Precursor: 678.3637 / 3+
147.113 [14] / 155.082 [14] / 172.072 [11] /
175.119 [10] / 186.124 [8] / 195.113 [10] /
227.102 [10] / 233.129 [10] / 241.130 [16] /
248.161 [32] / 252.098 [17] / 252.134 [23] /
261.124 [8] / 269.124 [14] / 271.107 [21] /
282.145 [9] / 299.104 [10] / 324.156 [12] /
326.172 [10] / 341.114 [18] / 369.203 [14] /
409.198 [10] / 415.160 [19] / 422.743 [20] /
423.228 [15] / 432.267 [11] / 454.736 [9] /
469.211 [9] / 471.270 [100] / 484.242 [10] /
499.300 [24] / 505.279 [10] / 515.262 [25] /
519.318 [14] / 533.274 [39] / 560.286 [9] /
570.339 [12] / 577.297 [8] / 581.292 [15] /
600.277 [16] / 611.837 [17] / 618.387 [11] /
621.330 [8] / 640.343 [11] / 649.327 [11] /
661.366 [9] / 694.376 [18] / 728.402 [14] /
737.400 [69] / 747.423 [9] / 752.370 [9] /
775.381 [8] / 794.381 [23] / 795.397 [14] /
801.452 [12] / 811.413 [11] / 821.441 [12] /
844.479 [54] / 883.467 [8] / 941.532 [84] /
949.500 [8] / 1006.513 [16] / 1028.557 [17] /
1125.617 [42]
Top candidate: [Carbamidomethyl]-NPYKPPGPPSPPEVSAITK
P(correct): 75%
Competing matches: something unlisted - 25%
Observed mass: 2032.069 Da
Matched peaks:
ion	m/z
y1	147.113
internal PG	155.082
b1	172.072
internal PP	195.113
internal PE	227.102
internal PY-CO	233.129
a2	241.130
y2	248.161
b2-NH3	252.098
internal PPG	252.134
internal PY	261.124
b2	269.124
internal PPS	282.145
internal PPE	324.156
internal PEV	326.172
b3-NH3	415.160
y8++	422.743
internal PPEV	423.228
b8++	454.736
y9++	471.270
internal PEVSA	484.242
y5	519.318
internal PPGPPS	533.274
b4	560.286
internal PPEVSA	581.292
y12++	611.837
y6	618.387
y13++	640.343
y15-H2O++	728.402
y15++	737.400
y7	747.423
b7-NH3	794.381
y16++	801.452
b7	811.413
y8	844.479
y9	941.532
y10	1028.557
y11	1125.617

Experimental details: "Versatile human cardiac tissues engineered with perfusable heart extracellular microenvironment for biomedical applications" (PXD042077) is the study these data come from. Sample from Sus scrofa domesticus. Porcine hearts decellularized and processed to ECM hydrogel; bottom-up proteomics digestion; LC-MS/MS on Q Exactive HF. Recorded for this sample: material: decellularized heart extracellular matrix hydrogel. The protease used was trypsin. Peptides were fragmented with HCD and the spectra were recorded on Q Exactive HF.